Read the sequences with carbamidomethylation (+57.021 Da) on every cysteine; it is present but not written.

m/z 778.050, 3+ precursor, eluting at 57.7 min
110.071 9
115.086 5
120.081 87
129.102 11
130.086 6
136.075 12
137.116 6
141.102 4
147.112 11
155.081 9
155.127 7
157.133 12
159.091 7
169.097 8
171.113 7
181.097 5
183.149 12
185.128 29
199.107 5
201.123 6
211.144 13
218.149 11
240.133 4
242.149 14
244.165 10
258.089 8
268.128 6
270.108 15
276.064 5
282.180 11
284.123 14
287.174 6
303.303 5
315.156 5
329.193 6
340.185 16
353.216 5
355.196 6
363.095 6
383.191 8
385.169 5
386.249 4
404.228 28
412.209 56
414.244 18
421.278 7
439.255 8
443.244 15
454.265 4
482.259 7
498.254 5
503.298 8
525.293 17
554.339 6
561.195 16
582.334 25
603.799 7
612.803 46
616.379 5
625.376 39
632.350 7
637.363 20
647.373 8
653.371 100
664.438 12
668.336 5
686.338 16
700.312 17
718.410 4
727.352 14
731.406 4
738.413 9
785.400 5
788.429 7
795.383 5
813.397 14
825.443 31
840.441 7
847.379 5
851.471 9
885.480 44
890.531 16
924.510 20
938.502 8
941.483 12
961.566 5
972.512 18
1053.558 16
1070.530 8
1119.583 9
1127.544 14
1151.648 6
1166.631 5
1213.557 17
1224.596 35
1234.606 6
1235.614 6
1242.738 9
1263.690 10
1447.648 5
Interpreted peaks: [(147.112, "y1 +K"), (218.149, "y2 +A"), (404.228, "y3 +W"), (503.298, "y4 +V"), (616.379, "y5 +L"), (731.406, "y6 +D"), (788.429, "y7 +G"), (885.480, "y8 +P"), (443.244, "y8²⁺"), (972.512, "y9 +S"), (1119.583, "y10 +F"), (1234.606, "y11 +D"), (414.244, "b4"), (582.334, "b6 +PA"), (653.371, "b7 +A"), (851.471, "b9 +PT"), (938.502, "b10 +S"), (1213.557, "b12 +CD"), (1447.648, "b14 +FS"), (129.102, "y1-H2O"), (130.086, "y1-NH3"), (201.123, "y2-NH3"), (386.249, "a4"), (554.339, "a6"), (625.376, "a7"), (240.133, "int. APA"), (270.108, "int. PGD"), (355.196, "int. SVAP"), (363.095, "int. SCD"), (383.191, "int. PGDL"), (482.259, "int. PGDLV"), (561.195, "int. PTSCD"), (668.336, "int. PGDLVW"), (120.081, "imm(F)"), (159.091, "imm(W)"), (1235.614, "y11 13C")]
Candidates, best first:
1. RSVAPAAPTSCDFSPGDLVWAK: 0.99
Modifications: only the fixed ones
Formula: C103H158N28O32S
Monoisotopic mass: 2331.1318 Da
Cleavages seen: 16 of 21
Taxon: Homo sapiens
Precursor neutral mass: 2331.128 Da
Residues the ladder does not order: R1-A4, P5-A6, P8-T9

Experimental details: In terms of species, the sample is from Homo sapiens. The sample: strain: HEK293; material: cells; extract: total proteome; method: SILAC labelling; fraction: 05. Protease used: trypsin. Fragment ions were generated by HCD.